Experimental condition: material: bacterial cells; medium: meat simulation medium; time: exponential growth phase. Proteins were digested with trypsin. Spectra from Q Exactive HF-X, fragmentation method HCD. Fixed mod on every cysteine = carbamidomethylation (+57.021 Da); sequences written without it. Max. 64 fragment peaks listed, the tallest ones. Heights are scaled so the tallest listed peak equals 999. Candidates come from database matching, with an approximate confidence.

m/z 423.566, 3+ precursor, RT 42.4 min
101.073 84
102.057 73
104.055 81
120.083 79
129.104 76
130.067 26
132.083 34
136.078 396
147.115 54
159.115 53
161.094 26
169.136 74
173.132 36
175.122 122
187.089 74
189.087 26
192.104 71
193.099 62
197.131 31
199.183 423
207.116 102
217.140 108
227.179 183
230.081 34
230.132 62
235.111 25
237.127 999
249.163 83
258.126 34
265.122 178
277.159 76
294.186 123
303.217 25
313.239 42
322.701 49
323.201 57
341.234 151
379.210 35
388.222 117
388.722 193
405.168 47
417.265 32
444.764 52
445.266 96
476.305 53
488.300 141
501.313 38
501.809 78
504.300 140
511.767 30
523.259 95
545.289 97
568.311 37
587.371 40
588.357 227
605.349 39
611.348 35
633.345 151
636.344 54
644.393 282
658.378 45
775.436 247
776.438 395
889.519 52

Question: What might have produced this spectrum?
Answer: RLAYEINDFK (prob. 0.99)

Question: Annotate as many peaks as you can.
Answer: y1 147.115; y2 294.186; y4 523.259; y5 636.344; b3 341.234; b4 504.300; b5 633.345; y1-H2O 129.104; y2-NH3 277.159; a3 313.239; a4 476.305; a5 605.349; immonium E 102.057; immonium F 120.083; immonium Y 136.078
Probably co-isolated: TYLIMGVANKR (3+, m/z 422.58): y1 175.122; b2 265.122; y2 303.217; y3 417.265; y4 488.300; y5 587.371; y6 644.393; y7 775.436